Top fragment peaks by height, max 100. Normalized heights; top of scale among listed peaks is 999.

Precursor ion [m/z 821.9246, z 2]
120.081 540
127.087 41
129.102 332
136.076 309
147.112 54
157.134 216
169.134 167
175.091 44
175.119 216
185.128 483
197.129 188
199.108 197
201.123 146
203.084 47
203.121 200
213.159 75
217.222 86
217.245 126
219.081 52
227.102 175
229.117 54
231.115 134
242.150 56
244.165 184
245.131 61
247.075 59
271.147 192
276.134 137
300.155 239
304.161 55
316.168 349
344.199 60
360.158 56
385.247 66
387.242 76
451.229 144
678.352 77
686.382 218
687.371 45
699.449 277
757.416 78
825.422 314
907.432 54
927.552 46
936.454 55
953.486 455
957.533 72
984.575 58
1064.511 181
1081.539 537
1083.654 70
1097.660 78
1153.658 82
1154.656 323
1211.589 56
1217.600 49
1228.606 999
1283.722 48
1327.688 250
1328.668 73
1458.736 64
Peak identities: y9 1228.606; imm F 120.081; y8 1081.539; b2 185.128; y7 953.486; b3 316.168; y6 825.422; y10 1327.688; a2 157.134; y1 175.119; internal MV-CO 203.121; y8-NH3 1064.511; y3 451.229; internal FQ 276.134; internal MV 231.115; y5 678.352; y11 1458.736; y9-NH3 1211.589; y7-NH3 936.454; y2 304.161; internal AM 203.084; internal AM-CO 175.091
Candidates: {"LAMVFQQFNLFER": "99%"}
Elemental formula: C77H115N19O19S
Share of listed intensity explained: 55%
Cleavages seen: 10 of 12
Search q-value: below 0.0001
Source protein: Amino acid ABC transporter ATP-binding protein (IGS65_005605, A0AAX1K045)
Species: Streptococcus mutans
Observed mass: 1641.835 Da
Order not shown by the fragments: L1-A2, N9-L10

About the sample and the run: The sample is from Streptococcus mutans serotype C. Sample conditions: material: cytoplasmic membrane; medium: Terleckyj defined medium; genotype: sfp deletion. Protein cleavage by trypsin. The instrument used was Q Exactive HF.